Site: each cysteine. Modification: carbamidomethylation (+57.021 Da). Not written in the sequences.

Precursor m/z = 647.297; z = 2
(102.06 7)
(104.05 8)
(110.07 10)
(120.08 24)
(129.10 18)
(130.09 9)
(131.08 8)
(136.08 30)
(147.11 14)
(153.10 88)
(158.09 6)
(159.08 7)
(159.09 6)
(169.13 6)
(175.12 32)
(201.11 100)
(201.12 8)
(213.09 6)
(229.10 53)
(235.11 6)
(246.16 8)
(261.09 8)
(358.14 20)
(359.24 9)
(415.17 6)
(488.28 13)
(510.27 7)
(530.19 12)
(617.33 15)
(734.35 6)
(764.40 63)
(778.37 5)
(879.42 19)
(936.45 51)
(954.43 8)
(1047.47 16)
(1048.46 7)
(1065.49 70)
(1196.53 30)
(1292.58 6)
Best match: PMEGN[Deamidated]FEEIAR
Confidence in the match: confident
Also possible: -
Calculated monoisotopic mass: 1292.5707 Da; Matched intensity: 70%; Bonds covered: 10 of 10; Organism: Homo sapiens; Order not fixed by the main ion series: none
Matched peaks: 102.06 is imm(E), 104.05 is imm(M), 120.08 is imm(F), 158.09 is y1-NH3, 175.12 is y1, 201.11 is a2, 229.10 is b2, 246.16 is y2, 261.09 is internal ME, 358.14 is b3, 359.24 is y3, 415.17 is b4, 488.28 is y4, 530.19 is b5, 617.33 is y5, 764.40 is y6, 879.42 is y7, 936.45 is y8, 1047.47 is y9-H2O, 1048.46 is y9-NH3, 1065.49 is y9, 1196.53 is y10

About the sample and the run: In terms of species, the sample is from Homo sapiens. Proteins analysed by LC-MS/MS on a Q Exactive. Experimental condition: method: Q Exactive, LC-MS/MS. Digestion: trypsin. The spectra were recorded with HCD fragmentation.